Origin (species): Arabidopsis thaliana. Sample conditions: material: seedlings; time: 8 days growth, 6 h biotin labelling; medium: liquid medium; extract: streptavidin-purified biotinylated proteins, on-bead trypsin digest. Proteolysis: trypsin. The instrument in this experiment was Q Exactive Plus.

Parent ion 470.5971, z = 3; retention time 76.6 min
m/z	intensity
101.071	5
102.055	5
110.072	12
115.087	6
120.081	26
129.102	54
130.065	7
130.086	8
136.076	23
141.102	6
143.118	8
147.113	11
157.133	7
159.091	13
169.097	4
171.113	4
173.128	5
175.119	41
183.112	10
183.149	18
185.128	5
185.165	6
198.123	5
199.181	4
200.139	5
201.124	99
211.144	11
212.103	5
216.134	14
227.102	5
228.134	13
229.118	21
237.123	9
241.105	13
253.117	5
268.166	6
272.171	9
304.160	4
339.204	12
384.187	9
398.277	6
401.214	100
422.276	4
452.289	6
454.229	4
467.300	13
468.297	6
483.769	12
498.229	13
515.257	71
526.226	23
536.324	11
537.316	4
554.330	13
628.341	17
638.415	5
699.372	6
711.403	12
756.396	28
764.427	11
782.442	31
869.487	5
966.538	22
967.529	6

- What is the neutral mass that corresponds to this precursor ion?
  (m/z − 1.00728) × 3 = 1408.769 Da.

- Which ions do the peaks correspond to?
  - y1 +R, 175.119
- y2 +E, 304.160
- y3 +P, 401.214
- y4 +N, 515.257
- y5 +L, 628.341
- y6 +A, 699.372
- y7 +G, 756.396
- y8 +I, 869.487
- y9 +P, 966.538
- y9++, 483.769
- b2 +DL, 229.118
- b7, 711.403
- b8 +A, 782.442
- y3-NH3, 384.187
- y4-NH3, 498.229
- b8-H2O, 764.427
- a2, 201.124
- internal IG-CO, 143.118
- internal AL-CO, 157.133
- internal IG, 171.113
- internal PI-CO, 183.149
- internal AL, 185.128
- internal SK-H2O, 198.123
- internal LN-CO, 200.139
- internal PI, 211.144
- internal NP, 212.103
- internal SK, 216.134
- internal PE, 227.102
- internal LN, 228.134
- internal PIG, 268.166
- internal PIGA, 339.204
- internal PIGAL, 452.289
- internal LNPE, 454.229
- E immonium, 102.055

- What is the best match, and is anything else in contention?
  DLSKPIGALNPER, probability 99%